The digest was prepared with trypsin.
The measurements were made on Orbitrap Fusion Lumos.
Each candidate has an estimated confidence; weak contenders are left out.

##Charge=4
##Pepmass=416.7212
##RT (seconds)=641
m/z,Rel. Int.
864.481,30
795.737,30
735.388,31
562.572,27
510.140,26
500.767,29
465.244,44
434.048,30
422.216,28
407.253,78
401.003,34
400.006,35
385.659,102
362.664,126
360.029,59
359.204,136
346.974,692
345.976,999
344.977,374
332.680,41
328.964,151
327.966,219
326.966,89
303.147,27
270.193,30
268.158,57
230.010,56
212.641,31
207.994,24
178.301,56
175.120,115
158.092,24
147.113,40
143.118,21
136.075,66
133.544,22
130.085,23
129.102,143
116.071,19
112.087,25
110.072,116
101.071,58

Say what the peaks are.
{"y3": 359.20, "immonium H": 110.07, "y1": 175.12, "b3": 407.25, "immonium Q": 101.07, "b4^2+": 268.16, "y9^2+": 465.24, "b5^2+": 332.68, "b6": 735.39, "b2": 270.19, "y10^2+": 500.77, "immonium R-NH3": 112.09, "y1-NH3": 158.09}

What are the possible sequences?
RLHQEAPSNSGKPSR
Probability: 99%

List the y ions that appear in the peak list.
y1, y3, y9 and y10.

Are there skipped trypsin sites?
1 in total, after R1.